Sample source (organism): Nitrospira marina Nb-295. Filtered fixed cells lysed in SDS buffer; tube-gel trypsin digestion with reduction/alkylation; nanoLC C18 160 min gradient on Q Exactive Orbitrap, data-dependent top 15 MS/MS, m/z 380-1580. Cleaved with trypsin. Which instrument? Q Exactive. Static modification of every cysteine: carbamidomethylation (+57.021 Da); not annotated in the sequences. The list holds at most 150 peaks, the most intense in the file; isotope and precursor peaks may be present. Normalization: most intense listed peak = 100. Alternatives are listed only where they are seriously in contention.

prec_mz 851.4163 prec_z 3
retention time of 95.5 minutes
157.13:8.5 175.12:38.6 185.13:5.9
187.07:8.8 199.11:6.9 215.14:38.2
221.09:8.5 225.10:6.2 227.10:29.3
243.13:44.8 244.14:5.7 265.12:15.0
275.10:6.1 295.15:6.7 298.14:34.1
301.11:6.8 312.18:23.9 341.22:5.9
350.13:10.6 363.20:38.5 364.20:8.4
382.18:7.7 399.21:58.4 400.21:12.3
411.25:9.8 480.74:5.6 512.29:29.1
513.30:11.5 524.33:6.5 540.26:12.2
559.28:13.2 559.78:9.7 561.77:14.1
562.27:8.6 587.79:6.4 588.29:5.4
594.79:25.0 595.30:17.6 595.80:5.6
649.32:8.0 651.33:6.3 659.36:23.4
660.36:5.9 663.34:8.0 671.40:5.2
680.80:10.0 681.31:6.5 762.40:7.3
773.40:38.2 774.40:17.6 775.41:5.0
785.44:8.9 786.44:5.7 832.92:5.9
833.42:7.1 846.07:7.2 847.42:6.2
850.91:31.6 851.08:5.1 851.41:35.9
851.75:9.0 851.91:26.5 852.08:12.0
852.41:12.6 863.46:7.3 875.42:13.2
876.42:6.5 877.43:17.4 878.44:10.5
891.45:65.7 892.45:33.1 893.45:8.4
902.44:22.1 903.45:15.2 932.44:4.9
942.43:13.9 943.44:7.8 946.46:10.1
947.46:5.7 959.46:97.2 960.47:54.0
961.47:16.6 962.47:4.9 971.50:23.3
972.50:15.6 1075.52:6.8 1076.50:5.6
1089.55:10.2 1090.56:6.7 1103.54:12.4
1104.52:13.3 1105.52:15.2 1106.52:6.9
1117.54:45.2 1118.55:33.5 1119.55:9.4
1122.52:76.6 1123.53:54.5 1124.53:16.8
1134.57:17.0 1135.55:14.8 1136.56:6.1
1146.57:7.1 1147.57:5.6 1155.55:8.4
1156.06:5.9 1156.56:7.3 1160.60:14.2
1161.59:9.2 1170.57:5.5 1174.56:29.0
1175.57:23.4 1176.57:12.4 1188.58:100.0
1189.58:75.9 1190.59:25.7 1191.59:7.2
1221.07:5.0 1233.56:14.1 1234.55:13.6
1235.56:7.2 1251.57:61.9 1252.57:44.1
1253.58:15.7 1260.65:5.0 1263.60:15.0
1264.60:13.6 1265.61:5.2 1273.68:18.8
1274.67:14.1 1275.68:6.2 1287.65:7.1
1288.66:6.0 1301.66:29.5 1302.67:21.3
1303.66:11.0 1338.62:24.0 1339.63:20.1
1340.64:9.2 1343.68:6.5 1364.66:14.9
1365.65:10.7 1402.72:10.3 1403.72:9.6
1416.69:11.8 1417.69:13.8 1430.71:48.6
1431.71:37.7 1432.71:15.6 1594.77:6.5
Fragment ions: [(157.13, "internal AI-CO"), (175.12, "y1"), (185.13, "internal AI"), (187.07, "internal GE"), (199.11, "internal EP-CO"), (215.14, "a2"), (221.09, "internal YG"), (225.10, "internal SH"), (227.10, "internal EP"), (243.13, "b2"), (244.14, "b2 13C"), (295.15, "y2-NH3"), (298.14, "internal PEA"), (301.11, "internal GEN"), (312.18, "y2"), (350.13, "internal EYG"), (382.18, "y3-NH3"), (399.21, "y3"), (400.21, "y3 13C"), (512.29, "y4"), (513.30, "y4 13C"), (540.26, "internal PEAIE"), (559.28, "b9²⁺"), (559.78, "b9²⁺ 13C"), (561.77, "y9²⁺"), (562.27, "y9²⁺ 13C"), (594.79, "b10²⁺"), (595.30, "b10²⁺ 13C"), (595.80, "b10²⁺ 13C2"), (651.33, "b11²⁺"), (659.36, "y5"), (660.36, "y5 13C"), (663.34, "b5"), (762.40, "b6"), (773.40, "y6"), (774.40, "y6 13C"), (775.41, "y6 13C2"), (851.41, "prec³⁺"), (851.75, "prec³⁺ 13C"), (852.08, "prec³⁺ 13C2"), (852.41, "prec³⁺ 13C3"), (863.46, "a7"), (891.45, "b7"), (892.45, "b7 13C"), (893.45, "b7 13C2"), (902.44, "y7"), (903.45, "y7 13C"), (942.43, "y8-NH3"), (943.44, "y8-NH3 13C"), (959.46, "y8"), (960.47, "y8 13C"), (961.47, "y8 13C2"), (962.47, "y8 13C3"), (1089.55, "a9"), (1090.56, "a9 13C"), (1104.52, "y9-H2O"), (1105.52, "y9-H2O 13C"), (1106.52, "y9-H2O 13C2"), (1117.54, "b9"), (1118.55, "b9 13C"), (1119.55, "b9 13C2"), (1122.52, "y9"), (1123.53, "y9 13C"), (1124.53, "y9 13C2"), (1155.55, "y19²⁺"), (1156.06, "y19²⁺ 13C"), (1156.56, "y19²⁺ 13C2"), (1170.57, "b10-H2O"), (1188.58, "b10"), (1189.58, "b10 13C"), (1190.59, "b10 13C2"), (1191.59, "b10 13C3"), (1233.56, "y10-H2O"), (1234.55, "y10-NH3"), (1235.56, "y10-NH3 13C"), (1251.57, "y10"), (1252.57, "y10 13C"), (1253.58, "y10 13C2"), (1273.68, "a11"), (1301.66, "b11"), (1302.67, "b11 13C"), (1303.66, "b11 13C2"), (1364.66, "y11"), (1365.65, "y11 13C"), (1417.69, "y12-H2O"), (1430.71, "b12"), (1431.71, "b12 13C"), (1432.71, "b12 13C2")]
Call: LESYR(+14.02)VEPEAIEYGENFISHR (70%) / LESYRVE(+14.02)PEAIEYGENFISHR (10%)
The doubt is over which residue is modified.
Precursor neutral mass: 2551.227 Da